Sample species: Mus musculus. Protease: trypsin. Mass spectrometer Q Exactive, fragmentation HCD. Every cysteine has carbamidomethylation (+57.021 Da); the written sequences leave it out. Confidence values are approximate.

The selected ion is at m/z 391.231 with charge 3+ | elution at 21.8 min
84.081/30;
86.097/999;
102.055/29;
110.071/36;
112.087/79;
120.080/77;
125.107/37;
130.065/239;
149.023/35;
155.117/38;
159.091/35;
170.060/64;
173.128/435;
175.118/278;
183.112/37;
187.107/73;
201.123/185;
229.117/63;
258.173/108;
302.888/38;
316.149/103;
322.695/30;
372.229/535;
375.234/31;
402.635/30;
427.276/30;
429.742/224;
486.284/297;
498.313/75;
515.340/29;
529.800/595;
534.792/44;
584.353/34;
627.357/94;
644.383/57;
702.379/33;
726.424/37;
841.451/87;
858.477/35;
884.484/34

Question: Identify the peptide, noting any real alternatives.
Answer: LSLDVEALRR, confident

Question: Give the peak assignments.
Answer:
175.12 y1
515.34 y4
258.17 y4++
644.38 y5
322.70 y5++
372.23 y6++
858.48 y7
429.74 y7++
486.28 y8++
529.80 y9++
201.12 b2
427.28 y3-NH3
498.31 y4-NH3
627.36 y5-NH3
726.42 y6-NH3
183.11 b2-H2O
173.13 a2
229.12 LD internal
316.15 SLD internal
86.10 imm L/I
102.06 imm E
112.09 imm R-NH3

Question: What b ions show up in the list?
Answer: b2.

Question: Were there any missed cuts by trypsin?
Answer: Uncut after R9; total 1.